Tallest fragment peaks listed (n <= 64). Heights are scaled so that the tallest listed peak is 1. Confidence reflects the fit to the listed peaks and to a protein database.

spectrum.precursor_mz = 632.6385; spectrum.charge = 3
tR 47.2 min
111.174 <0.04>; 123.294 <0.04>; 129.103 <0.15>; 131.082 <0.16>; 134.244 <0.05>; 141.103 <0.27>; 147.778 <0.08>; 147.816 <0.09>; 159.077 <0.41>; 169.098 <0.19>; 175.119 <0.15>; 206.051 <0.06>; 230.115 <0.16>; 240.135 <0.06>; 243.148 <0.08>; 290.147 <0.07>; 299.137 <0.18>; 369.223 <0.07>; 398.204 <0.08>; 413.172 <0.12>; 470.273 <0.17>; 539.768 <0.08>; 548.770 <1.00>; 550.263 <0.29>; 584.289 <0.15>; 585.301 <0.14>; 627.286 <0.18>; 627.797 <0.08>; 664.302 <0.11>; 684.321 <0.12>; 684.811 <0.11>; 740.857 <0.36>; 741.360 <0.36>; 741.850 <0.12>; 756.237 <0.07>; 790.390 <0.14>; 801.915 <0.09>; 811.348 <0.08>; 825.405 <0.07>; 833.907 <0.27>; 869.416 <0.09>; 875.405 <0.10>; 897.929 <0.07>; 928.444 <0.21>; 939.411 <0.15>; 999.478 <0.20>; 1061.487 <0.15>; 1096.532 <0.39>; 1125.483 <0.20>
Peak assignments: y1 (175.12); y2 (290.15); y4 (550.26); y5 (664.30); y6 (811.35); y7 (939.41); y8 (1125.48); y9^2 (627.29); y10^2 (684.32); y11^2 (740.86); y12^2 (790.39); y13^2 (833.91); y14^2 (869.42); y15^2 (897.93); b2 (159.08); b3 (230.12); y7-CH4SO (875.41); y8-CH4SO (1061.49); y13-NH3^2 (825.41); b4-H2O (299.14); b5-H2O (398.20); a2 (131.08); internal NK (243.15); y11^2 M+1 (741.36)
First choice: TGASVLNKWQM(ox)NPYDR
Confidence: near certain
Runners-up: none close
PTMs: oxidation on M11; Calculated monoisotopic mass: 1894.8996 Da; Backbone bonds with an ion: 14 of 15; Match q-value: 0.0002; Taxon: Homo sapiens; Residues the ladder does not order: P13-Y14

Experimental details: Sample source (organism): Homo sapiens. Sample conditions: strain: RPMI8226; material: myeloma cell line immunoprecipitate; genotype: transfected with HA-EZH2 plasmid; treatment: anti-HA immunoprecipitation (bait HA-EZH2); extract: anti-HA immunoprecipitate, SDS-PAGE gel band, trypsin digest. The proteins had been digested by trypsin. The fragmentation method was HCD, and the measurements were made on LTQ Orbitrap.